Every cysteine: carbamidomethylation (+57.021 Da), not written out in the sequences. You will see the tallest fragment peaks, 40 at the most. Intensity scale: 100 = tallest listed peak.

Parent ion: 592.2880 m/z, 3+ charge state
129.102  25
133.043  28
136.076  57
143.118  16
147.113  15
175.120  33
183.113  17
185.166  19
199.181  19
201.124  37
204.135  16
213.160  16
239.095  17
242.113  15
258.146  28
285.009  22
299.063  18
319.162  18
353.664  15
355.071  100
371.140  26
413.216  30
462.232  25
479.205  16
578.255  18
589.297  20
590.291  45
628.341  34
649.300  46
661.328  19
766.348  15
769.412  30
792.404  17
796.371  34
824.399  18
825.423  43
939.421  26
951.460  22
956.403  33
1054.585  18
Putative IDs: {"SHSLPNSLDYAQASER": "fairly high"}
Theoretical neutral mass: 1773.8282 Da
Precursor mass error: +7.9 ppm
Intensity explained: 24%
Backbone bonds with an ion: 6 of 15
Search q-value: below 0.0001
Taxon: Mus musculus
Measured neutral mass: 1773.842 Da
Ions assigned: 136.076 (imm(Y)), 175.120 (y1), 353.664 (b7-NH3++), 462.232 (y4), 590.291 (y5), 661.328 (y6), 824.399 (y7), 939.421 (y8), 951.460 (b9)

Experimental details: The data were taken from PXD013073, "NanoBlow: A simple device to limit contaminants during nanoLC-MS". Biological source: Mus musculus. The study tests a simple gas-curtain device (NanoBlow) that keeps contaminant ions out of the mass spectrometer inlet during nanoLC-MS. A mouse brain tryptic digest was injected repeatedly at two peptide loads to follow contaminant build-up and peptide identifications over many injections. Whole mouse brain lysed in SDC, reduced/alkylated, trypsin digested, HLB-SPE cleanup; Easy-nLC 1000 with 7 cm C18-AQ column, 12 or 120 min gradients, Q Exactive positive mode, top-15 DDA HCD. The sample: material: brain tryptic digest; dose: 100 ng peptide injected. Digestion protease: trypsin. Mass spectrometer: Q Exactive. Fragmentation method: HCD.